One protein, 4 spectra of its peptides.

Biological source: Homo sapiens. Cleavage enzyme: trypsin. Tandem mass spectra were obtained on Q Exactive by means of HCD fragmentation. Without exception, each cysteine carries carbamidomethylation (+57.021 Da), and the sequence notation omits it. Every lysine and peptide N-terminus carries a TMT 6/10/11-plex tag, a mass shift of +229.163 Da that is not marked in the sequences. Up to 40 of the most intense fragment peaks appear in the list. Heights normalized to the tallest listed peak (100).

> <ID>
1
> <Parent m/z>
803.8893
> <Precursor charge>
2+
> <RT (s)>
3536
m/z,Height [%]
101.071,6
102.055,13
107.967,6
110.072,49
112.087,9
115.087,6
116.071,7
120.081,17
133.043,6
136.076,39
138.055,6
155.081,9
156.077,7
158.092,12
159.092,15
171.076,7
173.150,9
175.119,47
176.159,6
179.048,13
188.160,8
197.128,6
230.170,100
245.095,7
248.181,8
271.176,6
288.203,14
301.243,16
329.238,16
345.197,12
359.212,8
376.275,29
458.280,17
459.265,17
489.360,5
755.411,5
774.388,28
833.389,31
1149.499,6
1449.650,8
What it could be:
1) VEMEDWEGNLR	99%
Assigned peaks: 175.119 is y1 | 288.203 is y2 | 459.265 is y4 | 774.388 is y6 | 1149.499 is y9 | 329.238 is b1 | 458.280 is b2 | 833.389 is b5 | 158.092 is y1-NH3 | 271.176 is y2-NH3 | 301.243 is a1 | 102.055 is immonium E | 112.087 is immonium R-NH3 | 159.092 is immonium W | 230.170 is whole tag

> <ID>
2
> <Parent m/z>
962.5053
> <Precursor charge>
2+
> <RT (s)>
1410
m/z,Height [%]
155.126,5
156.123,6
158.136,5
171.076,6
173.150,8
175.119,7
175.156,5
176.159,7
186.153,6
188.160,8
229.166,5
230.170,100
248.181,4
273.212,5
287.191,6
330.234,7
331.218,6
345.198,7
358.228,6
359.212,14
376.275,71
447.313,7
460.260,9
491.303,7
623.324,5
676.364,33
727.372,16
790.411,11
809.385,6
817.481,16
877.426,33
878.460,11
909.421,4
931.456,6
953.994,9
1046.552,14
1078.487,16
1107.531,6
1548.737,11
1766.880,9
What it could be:
1) DKDNDNCLDK	99%
Assigned peaks: 376.275 is y1 | 491.303 is y2 | 878.460 is y5 | 1107.531 is y7 | 790.411 is y9(2+) | 345.198 is b1 | 817.481 is b3 | 1046.552 is b5 | 1548.737 is b9 | 953.994 is p-NH3(2+) | 230.170 is whole tag

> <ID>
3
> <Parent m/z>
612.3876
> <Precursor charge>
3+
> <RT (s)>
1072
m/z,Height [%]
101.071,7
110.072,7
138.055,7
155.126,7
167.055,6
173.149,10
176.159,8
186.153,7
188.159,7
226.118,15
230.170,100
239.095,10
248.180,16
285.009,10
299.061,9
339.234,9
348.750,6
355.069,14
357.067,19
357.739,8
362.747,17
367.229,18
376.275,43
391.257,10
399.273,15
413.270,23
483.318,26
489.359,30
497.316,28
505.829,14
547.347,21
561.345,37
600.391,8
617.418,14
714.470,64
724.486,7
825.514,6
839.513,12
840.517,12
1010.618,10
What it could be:
1) HKTPAQPQLK	99%
Assigned peaks: 376.275 is y1 | 489.359 is y2 | 617.418 is y3 | 714.470 is y4 | 357.739 is y4(2+) | 1010.618 is y7 | 367.229 is b1 | 724.486 is b2 | 362.747 is b2(2+) | 413.270 is b3(2+) | 497.316 is b5(2+) | 561.345 is b6(2+) | 600.391 is y3-NH3 | 339.234 is a1 | 226.118 is QP internal | 101.071 is immonium Q | 110.072 is immonium H | 230.170 is whole tag

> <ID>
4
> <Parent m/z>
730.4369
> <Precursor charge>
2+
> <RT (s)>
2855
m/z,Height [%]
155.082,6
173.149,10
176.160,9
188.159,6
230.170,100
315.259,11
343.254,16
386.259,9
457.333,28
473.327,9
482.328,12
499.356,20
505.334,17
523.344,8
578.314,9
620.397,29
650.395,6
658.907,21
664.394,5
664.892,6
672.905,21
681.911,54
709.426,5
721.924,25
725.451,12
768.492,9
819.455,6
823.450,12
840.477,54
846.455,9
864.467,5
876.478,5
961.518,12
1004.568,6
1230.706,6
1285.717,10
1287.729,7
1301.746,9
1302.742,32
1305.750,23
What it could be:
1) IRPEDFKP	99%
Assigned peaks: 473.327 is y2 | 620.397 is y3 | 864.467 is y5 | 961.518 is y6 | 343.254 is b1 | 499.356 is b2 | 725.451 is b4 | 840.477 is b5 | 672.905 is b7(2+) | 846.455 is y5-H2O | 482.328 is b2-NH3 | 823.450 is b5-NH3 | 664.394 is b7-NH3(2+) | 315.259 is a1 | 721.924 is p-NH3(2+) | 230.170 is whole tag | 664.892 is b7-NH3(2+) isotope

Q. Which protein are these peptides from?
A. Angiopoietin-related protein 7 (ANGPTL7, O43827).

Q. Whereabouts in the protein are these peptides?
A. HKTPAQPQLK (32-41), VEMEDWEGNLR (221-231), DKDNDNCLDK (275-284), IRPEDFKP (339-346).

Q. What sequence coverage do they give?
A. Sequence coverage: 39/346 residues, 11%.